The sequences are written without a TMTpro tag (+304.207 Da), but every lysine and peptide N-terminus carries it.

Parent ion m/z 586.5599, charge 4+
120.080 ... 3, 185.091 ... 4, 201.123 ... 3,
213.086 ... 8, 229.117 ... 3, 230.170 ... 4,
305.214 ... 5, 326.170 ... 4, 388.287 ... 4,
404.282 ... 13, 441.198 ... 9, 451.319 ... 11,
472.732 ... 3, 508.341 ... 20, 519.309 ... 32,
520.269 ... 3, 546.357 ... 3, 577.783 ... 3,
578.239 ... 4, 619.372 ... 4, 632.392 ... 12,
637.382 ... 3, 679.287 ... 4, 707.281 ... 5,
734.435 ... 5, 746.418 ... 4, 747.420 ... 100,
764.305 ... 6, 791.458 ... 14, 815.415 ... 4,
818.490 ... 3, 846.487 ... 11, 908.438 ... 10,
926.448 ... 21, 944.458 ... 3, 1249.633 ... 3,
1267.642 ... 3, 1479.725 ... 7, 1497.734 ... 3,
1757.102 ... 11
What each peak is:
  451.319 y1
  508.341 y2
  637.382 y3
  734.435 y4
  791.458 y5
  944.458 y6
  472.732 y6^2
  1497.734 y11
  404.282 b1
  519.309 b2
  632.392 b3
  747.420 b4
  846.487 b5
  619.372 y3-H2O
  926.448 y6-H2O
  520.269 y7-H2O^2
  577.783 y8-H2O^2
  1267.642 y9-H2O
  1479.725 y11-H2O
  818.490 a5
  185.091 internal PD-CO
  201.123 internal DI-CO
  213.086 internal PD
  229.117 internal DI
  326.170 internal PDL
  441.198 internal PDLD
  707.281 internal PDLDIE[Cation:Al]
  305.214 intact tag
Call: VDIDVPDLDIEGPEGK and an aluminium ion in place of three protons (+23.958 Da), position not fixed by the fragments
Estimated probability: 0.90
Not ruled out: none
Source protein: AHNAK nucleoprotein (Ahnak, E9Q616)
Species: Mus musculus

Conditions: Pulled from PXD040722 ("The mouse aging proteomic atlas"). Biological source: Mus musculus. Sample details: strain: C57BL/6J; genotype: wild type; mixed in run: ages 6, 15, 24 and 30 months. Proteolytic enzyme: trypsin. Mass spectrometer used: Orbitrap Fusion Lumos.